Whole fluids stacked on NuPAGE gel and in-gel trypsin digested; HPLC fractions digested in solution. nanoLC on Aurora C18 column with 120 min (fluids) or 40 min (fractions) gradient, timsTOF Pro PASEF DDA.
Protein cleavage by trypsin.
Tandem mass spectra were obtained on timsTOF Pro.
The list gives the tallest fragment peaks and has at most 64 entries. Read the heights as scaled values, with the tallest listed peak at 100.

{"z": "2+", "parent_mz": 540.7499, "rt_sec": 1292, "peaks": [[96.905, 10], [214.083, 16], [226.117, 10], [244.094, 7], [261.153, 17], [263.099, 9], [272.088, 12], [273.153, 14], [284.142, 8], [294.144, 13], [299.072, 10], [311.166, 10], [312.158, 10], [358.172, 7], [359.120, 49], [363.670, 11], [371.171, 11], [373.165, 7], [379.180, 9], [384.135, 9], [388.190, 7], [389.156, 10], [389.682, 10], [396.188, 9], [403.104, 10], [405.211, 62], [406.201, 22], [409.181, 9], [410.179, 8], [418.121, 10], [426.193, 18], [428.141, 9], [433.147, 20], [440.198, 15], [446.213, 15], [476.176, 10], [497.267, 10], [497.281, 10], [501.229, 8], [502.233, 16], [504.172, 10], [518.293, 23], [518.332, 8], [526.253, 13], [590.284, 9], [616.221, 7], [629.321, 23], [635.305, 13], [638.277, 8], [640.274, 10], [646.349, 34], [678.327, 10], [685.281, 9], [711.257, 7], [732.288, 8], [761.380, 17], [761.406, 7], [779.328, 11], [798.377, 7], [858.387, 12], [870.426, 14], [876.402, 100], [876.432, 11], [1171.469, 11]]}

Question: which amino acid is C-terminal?
Lysine, written K.

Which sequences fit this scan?
GFDDQISGNK
Posterior probability: 0.99

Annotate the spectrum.
876.402: y(8)
405.211: y(4)
359.120: int(DDQ)
646.349: y(6)
518.293: y(5)
629.321: y(6)-NH3
761.380: y(7)
261.153: y(2)
858.387: y(8)-H2O
388.190: y(4)-NH3

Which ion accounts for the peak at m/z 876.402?
What appears at m/z 876.402 is y(8), namely the last 8 residues (DDQISGNK), charge 1+.

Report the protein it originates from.
Laminin subunit gamma-2 (lamc2, A0A6P6JPU8, Carassius auratus), residues 905 to 914; the same sequence is also encoded elsewhere (other genes: 9).